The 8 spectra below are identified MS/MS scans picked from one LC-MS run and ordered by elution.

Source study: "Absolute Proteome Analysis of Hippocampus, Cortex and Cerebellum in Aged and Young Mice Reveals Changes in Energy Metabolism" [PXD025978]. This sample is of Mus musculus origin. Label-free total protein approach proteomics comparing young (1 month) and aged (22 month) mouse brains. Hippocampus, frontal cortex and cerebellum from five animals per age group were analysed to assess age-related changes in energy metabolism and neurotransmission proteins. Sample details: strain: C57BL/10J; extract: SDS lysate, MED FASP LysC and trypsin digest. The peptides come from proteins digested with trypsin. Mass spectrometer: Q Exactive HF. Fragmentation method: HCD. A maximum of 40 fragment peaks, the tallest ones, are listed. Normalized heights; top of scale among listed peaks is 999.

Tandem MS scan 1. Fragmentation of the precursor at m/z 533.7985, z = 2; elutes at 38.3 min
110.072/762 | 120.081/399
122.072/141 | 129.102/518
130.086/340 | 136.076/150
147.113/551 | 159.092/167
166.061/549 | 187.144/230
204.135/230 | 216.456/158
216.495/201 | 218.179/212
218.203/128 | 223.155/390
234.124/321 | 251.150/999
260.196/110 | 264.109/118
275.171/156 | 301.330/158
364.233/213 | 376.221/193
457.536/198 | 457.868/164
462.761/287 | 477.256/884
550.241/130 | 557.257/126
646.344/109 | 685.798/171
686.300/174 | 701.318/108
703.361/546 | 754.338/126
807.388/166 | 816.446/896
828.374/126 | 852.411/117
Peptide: IHLGEEQLK
Certainty: 99%
Bond coverage: 6 of 8
What each peak is:
110.072/762 = immonium H | 120.081/399 = unassigned
122.072/141 = unassigned | 129.102/518 = y1-18
130.086/340 = y1-17 | 136.076/150 = unassigned
147.113/551 = y1 | 159.092/167 = unassigned
166.061/549 = unassigned | 187.144/230 = unassigned
204.135/230 = unassigned | 216.456/158 = unassigned
216.495/201 = unassigned | 218.179/212 = unassigned
218.203/128 = unassigned | 223.155/390 = a2
234.124/321 = unassigned | 251.150/999 = b2
260.196/110 = y2 | 264.109/118 = unassigned
275.171/156 = unassigned | 301.330/158 = unassigned
364.233/213 = b3 | 376.221/193 = unassigned
457.536/198 = unassigned | 457.868/164 = unassigned
462.761/287 = unassigned | 477.256/884 = y8^2
550.241/130 = unassigned | 557.257/126 = unassigned
646.344/109 = y5 | 685.798/171 = unassigned
686.300/174 = unassigned | 701.318/108 = unassigned
703.361/546 = y6 | 754.338/126 = unassigned
807.388/166 = unassigned | 816.446/896 = y7
828.374/126 = unassigned | 852.411/117 = unassigned

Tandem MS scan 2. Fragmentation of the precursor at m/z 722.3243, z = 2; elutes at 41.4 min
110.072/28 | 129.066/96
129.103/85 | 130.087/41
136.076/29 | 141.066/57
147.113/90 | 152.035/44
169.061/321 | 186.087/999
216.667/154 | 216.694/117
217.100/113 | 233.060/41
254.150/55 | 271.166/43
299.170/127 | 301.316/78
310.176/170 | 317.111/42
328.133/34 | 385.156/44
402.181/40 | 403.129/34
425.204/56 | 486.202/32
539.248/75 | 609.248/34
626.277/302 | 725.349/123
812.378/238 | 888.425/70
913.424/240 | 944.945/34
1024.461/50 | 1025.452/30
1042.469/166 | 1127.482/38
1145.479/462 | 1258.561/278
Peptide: GQLCETSVSNDYK
Certainty: 99%
Bond coverage: 11 of 12
What each peak is:
110.072/28 = unassigned | 129.066/96 = unassigned
129.103/85 = y1-18 | 130.087/41 = y1-17
136.076/29 = immonium Y | 141.066/57 = unassigned
147.113/90 = y1 | 152.035/44 = unassigned
169.061/321 = b2-17 | 186.087/999 = b2
216.667/154 = unassigned | 216.694/117 = unassigned
217.100/113 = int LC | 233.060/41 = int CE
254.150/55 = unassigned | 271.166/43 = unassigned
299.170/127 = b3 | 301.316/78 = unassigned
310.176/170 = y2 | 317.111/42 = int SND
328.133/34 = unassigned | 385.156/44 = b4-17
402.181/40 = b4 | 403.129/34 = unassigned
425.204/56 = y3 | 486.202/32 = unassigned
539.248/75 = y4 | 609.248/34 = y5-17
626.277/302 = y5 | 725.349/123 = y6
812.378/238 = y7 | 888.425/70 = unassigned
913.424/240 = y8 | 944.945/34 = unassigned
1024.461/50 = y9-18 | 1025.452/30 = unassigned
1042.469/166 = y9 | 1127.482/38 = unassigned
1145.479/462 = y10 | 1258.561/278 = y11

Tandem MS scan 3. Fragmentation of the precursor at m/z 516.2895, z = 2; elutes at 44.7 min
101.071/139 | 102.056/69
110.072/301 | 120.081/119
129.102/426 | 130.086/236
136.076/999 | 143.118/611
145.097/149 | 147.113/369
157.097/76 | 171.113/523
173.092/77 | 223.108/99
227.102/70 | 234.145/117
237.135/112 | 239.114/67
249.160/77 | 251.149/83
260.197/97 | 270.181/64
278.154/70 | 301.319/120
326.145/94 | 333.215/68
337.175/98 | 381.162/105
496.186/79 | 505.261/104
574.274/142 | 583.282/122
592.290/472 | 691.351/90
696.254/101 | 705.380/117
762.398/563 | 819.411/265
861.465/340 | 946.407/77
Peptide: AVVGLSGDVSK
Certainty: 99%
Bond coverage: 8 of 10
What each peak is:
101.071/139 = unassigned | 102.056/69 = unassigned
110.072/301 = unassigned | 120.081/119 = unassigned
129.102/426 = y1-18 | 130.086/236 = y1-17
136.076/999 = unassigned | 143.118/611 = a2
145.097/149 = unassigned | 147.113/369 = y1
157.097/76 = int VG | 171.113/523 = b2
173.092/77 = unassigned | 223.108/99 = unassigned
227.102/70 = unassigned | 234.145/117 = y2
237.135/112 = unassigned | 239.114/67 = unassigned
249.160/77 = unassigned | 251.149/83 = unassigned
260.197/97 = unassigned | 270.181/64 = b3
278.154/70 = unassigned | 301.319/120 = unassigned
326.145/94 = unassigned | 333.215/68 = y3
337.175/98 = unassigned | 381.162/105 = unassigned
496.186/79 = unassigned | 505.261/104 = y5
574.274/142 = unassigned | 583.282/122 = unassigned
592.290/472 = y6 | 691.351/90 = unassigned
696.254/101 = unassigned | 705.380/117 = y7
762.398/563 = y8 | 819.411/265 = unassigned
861.465/340 = y9 | 946.407/77 = unassigned

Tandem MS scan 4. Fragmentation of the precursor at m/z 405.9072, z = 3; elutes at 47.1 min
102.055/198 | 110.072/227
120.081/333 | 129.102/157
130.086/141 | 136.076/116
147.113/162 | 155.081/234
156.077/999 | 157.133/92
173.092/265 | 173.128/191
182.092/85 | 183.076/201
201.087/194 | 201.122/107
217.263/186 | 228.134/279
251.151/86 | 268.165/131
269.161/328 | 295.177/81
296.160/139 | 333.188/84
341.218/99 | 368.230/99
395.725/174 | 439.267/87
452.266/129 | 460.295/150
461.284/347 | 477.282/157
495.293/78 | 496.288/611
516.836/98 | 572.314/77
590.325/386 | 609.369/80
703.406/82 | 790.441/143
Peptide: QALLSLEGTRK
Certainty: 99%
Bond coverage: 6 of 10
What each peak is:
102.055/198 = immonium E | 110.072/227 = unassigned
120.081/333 = unassigned | 129.102/157 = y1-18
130.086/141 = y1-17 | 136.076/116 = unassigned
147.113/162 = y1 | 155.081/234 = unassigned
156.077/999 = unassigned | 157.133/92 = unassigned
173.092/265 = unassigned | 173.128/191 = unassigned
182.092/85 = b2-18 | 183.076/201 = b2-17
201.087/194 = unassigned | 201.122/107 = unassigned
217.263/186 = unassigned | 228.134/279 = unassigned
251.151/86 = unassigned | 268.165/131 = unassigned
269.161/328 = unassigned | 295.177/81 = b3-18
296.160/139 = b3-17 | 333.188/84 = unassigned
341.218/99 = unassigned | 368.230/99 = unassigned
395.725/174 = y7^2 | 439.267/87 = unassigned
452.266/129 = y8^2 | 460.295/150 = unassigned
461.284/347 = y4 | 477.282/157 = unassigned
495.293/78 = b5-18 | 496.288/611 = unassigned
516.836/98 = unassigned | 572.314/77 = y5-18
590.325/386 = y5 | 609.369/80 = unassigned
703.406/82 = y6 | 790.441/143 = y7

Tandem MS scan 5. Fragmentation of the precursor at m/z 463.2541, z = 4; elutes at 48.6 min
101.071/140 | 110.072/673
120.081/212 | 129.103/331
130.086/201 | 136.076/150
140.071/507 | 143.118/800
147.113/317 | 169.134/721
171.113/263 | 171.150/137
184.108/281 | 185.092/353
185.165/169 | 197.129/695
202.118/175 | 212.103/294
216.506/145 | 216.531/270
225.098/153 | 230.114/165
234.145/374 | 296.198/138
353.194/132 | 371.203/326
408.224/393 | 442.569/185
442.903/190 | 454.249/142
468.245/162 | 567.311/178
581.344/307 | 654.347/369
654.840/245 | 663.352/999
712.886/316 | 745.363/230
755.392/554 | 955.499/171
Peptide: QTPVVPFRESQPLHSK
Certainty: 90%
Bond coverage: 7 of 15
What each peak is:
101.071/140 = a1 | 110.072/673 = immonium H
120.081/212 = immonium F | 129.103/331 = y1-18
130.086/201 = y1-17 | 136.076/150 = unassigned
140.071/507 = unassigned | 143.118/800 = unassigned
147.113/317 = y1 | 169.134/721 = int PV-28
171.113/263 = unassigned | 171.150/137 = unassigned
184.108/281 = unassigned | 185.092/353 = unassigned
185.165/169 = unassigned | 197.129/695 = int PV
202.118/175 = a2 | 212.103/294 = b2-18
216.506/145 = unassigned | 216.531/270 = unassigned
225.098/153 = int HS | 230.114/165 = b2
234.145/374 = y2 | 296.198/138 = int PVV
353.194/132 = y3-18 | 371.203/326 = y3
408.224/393 = b4-18 | 442.569/185 = y11^3
442.903/190 = y11^3+i | 454.249/142 = unassigned
468.245/162 = unassigned | 567.311/178 = unassigned
581.344/307 = y5 | 654.347/369 = y11-18^2
654.840/245 = y11-17^2 | 663.352/999 = y11^2
712.886/316 = y12^2 | 745.363/230 = int PFRESQ
755.392/554 = unassigned | 955.499/171 = unassigned

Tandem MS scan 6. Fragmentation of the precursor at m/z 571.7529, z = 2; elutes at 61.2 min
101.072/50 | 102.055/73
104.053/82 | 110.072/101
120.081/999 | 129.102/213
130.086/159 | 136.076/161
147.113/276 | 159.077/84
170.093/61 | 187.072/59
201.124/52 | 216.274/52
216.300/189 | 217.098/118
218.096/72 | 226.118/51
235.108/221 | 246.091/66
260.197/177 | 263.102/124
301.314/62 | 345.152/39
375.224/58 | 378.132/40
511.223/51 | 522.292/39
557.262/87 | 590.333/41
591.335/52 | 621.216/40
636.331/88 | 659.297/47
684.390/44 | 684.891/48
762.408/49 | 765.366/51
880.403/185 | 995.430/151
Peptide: FDDENFDLK
Certainty: 99%
Bond coverage: 8 of 8
What each peak is:
101.072/50 = unassigned | 102.055/73 = immonium E
104.053/82 = unassigned | 110.072/101 = unassigned
120.081/999 = immonium F | 129.102/213 = y1-18
130.086/159 = y1-17 | 136.076/161 = unassigned
147.113/276 = y1 | 159.077/84 = unassigned
170.093/61 = unassigned | 187.072/59 = unassigned
201.124/52 = unassigned | 216.274/52 = unassigned
216.300/189 = unassigned | 217.098/118 = unassigned
218.096/72 = unassigned | 226.118/51 = unassigned
235.108/221 = a2 | 246.091/66 = unassigned
260.197/177 = y2 | 263.102/124 = b2
301.314/62 = unassigned | 345.152/39 = unassigned
375.224/58 = y3 | 378.132/40 = b3
511.223/51 = unassigned | 522.292/39 = y4
557.262/87 = unassigned | 590.333/41 = unassigned
591.335/52 = unassigned | 621.216/40 = b5
636.331/88 = y5 | 659.297/47 = unassigned
684.390/44 = unassigned | 684.891/48 = unassigned
762.408/49 = unassigned | 765.366/51 = unassigned
880.403/185 = y7 | 995.430/151 = y8

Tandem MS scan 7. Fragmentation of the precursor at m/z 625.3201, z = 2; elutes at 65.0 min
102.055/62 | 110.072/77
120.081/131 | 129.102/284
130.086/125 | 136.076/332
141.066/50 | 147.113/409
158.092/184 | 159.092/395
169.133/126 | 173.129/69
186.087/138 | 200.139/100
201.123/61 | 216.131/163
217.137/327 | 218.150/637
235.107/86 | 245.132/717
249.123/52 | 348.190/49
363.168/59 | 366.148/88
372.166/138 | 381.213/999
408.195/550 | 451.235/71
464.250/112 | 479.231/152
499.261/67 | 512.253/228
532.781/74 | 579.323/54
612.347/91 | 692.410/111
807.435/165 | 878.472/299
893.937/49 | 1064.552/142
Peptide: NAWADIERFK
Certainty: 99%
Bond coverage: 6 of 9
What each peak is:
102.055/62 = immonium E | 110.072/77 = unassigned
120.081/131 = immonium F | 129.102/284 = y1-18
130.086/125 = y1-17 | 136.076/332 = unassigned
141.066/50 = unassigned | 147.113/409 = y1
158.092/184 = a2 | 159.092/395 = immonium W
169.133/126 = unassigned | 173.129/69 = unassigned
186.087/138 = b2 | 200.139/100 = unassigned
201.123/61 = unassigned | 216.131/163 = unassigned
217.137/327 = unassigned | 218.150/637 = unassigned
235.107/86 = unassigned | 245.132/717 = unassigned
249.123/52 = unassigned | 348.190/49 = unassigned
363.168/59 = unassigned | 366.148/88 = unassigned
372.166/138 = b3 | 381.213/999 = unassigned
408.195/550 = unassigned | 451.235/71 = unassigned
464.250/112 = unassigned | 479.231/152 = unassigned
499.261/67 = unassigned | 512.253/228 = unassigned
532.781/74 = y8^2 | 579.323/54 = y4
612.347/91 = unassigned | 692.410/111 = y5
807.435/165 = y6 | 878.472/299 = y7
893.937/49 = unassigned | 1064.552/142 = y8

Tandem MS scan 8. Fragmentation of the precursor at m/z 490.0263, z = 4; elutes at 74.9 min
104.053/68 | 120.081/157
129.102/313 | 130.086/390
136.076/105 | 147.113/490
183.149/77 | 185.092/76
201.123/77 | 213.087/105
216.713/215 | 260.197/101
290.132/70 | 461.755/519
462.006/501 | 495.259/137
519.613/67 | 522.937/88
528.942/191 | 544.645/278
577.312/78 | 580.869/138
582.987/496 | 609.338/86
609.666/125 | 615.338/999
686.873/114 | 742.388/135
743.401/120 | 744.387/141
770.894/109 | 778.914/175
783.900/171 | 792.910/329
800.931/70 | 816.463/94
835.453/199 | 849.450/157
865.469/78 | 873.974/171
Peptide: IPDEINDRVRFLQTIK
Certainty: 90%
Bond coverage: 6 of 15
What each peak is:
104.053/68 = unassigned | 120.081/157 = immonium F
129.102/313 = y1-18 | 130.086/390 = y1-17
136.076/105 = unassigned | 147.113/490 = y1
183.149/77 = a2 | 185.092/76 = int PD-28
201.123/77 = unassigned | 213.087/105 = int PD
216.713/215 = unassigned | 260.197/101 = y2
290.132/70 = unassigned | 461.755/519 = y15^4
462.006/501 = y15^4+i | 495.259/137 = unassigned
519.613/67 = unassigned | 522.937/88 = unassigned
528.942/191 = unassigned | 544.645/278 = y13^3
577.312/78 = unassigned | 580.869/138 = y9^2
582.987/496 = y14^3 | 609.338/86 = unassigned
609.666/125 = unassigned | 615.338/999 = y15^3
686.873/114 = unassigned | 742.388/135 = unassigned
743.401/120 = unassigned | 744.387/141 = unassigned
770.894/109 = unassigned | 778.914/175 = unassigned
783.900/171 = unassigned | 792.910/329 = unassigned
800.931/70 = unassigned | 816.463/94 = y13^2
835.453/199 = unassigned | 849.450/157 = b14^2
865.469/78 = y14-17^2 | 873.974/171 = y14^2